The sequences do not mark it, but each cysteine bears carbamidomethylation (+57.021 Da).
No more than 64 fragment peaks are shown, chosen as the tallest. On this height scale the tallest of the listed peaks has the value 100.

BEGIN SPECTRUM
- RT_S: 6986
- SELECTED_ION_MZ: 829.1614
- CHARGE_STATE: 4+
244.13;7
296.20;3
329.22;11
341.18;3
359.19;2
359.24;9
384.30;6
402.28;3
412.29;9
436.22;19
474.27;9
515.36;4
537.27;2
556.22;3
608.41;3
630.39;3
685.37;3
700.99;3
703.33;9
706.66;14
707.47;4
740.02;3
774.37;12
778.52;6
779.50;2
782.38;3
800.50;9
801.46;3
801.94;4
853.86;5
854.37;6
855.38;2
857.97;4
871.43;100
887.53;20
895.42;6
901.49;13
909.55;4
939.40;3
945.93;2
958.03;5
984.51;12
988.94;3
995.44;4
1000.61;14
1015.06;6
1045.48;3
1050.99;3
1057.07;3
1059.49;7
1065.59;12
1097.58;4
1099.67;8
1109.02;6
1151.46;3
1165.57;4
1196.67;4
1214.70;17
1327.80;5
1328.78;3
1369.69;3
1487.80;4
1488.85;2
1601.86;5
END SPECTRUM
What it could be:
#1 KLGIPVVAMVDTNADPDDIDVIIPANDDAIR, carrying a calcium ion in place of two protons (+37.947 Da) at an undetermined site	90%
Neutral mass: 3312.616 Da
Fragment assignments: y3 (359.24); y4 (474.27); y6 (703.33); y7 (774.37); y8 (871.43); y8++ (436.22); y9 (984.51); y11 (1196.67); y16++ (895.42); y19++ (1045.48); b4 (412.29); b6 (608.41); b8 (778.52); b9 (909.55); b20++ (1059.49); b21++ (1109.02); b22++ (1165.57); b6-NH3++ (296.20); a4 (384.30)

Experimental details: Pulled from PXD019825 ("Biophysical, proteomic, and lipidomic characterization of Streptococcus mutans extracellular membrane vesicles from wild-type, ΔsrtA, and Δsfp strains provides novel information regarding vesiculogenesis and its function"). This sample is of Streptococcus mutans serotype C origin. Recorded for this sample: material: cytoplasmic membrane; medium: Terleckyj defined medium; genotype: srtA deletion. The proteins had been digested by trypsin. Instrument | Q Exactive HF.